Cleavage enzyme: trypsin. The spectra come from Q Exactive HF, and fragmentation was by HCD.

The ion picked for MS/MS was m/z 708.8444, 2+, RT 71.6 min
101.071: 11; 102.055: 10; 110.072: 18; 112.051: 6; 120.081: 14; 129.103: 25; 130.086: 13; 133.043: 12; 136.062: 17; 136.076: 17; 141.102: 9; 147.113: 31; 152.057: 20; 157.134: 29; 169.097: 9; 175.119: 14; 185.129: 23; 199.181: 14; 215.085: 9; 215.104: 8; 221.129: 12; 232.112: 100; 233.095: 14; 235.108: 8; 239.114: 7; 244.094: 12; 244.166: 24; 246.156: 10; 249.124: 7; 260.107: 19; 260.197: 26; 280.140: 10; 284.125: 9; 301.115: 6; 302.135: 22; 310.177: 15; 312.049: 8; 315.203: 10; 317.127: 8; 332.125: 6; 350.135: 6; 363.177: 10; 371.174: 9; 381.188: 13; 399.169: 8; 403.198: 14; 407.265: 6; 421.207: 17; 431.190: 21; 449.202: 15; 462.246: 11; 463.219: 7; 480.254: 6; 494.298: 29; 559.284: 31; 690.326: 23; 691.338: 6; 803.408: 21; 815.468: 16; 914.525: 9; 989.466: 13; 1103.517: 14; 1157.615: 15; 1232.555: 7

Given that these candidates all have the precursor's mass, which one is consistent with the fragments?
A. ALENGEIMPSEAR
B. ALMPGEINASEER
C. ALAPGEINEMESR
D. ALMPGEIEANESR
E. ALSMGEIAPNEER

Choose A, ALENGEIMPSEAR.

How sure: 99%
Ion assignments:
175.119 → y1
246.156 → y2
559.284 → y5
690.326 → y6
803.408 → y7
989.466 → y9
1103.517 → y10
1232.555 → y11
185.129 → b2
157.134 → a2
102.055 → imm E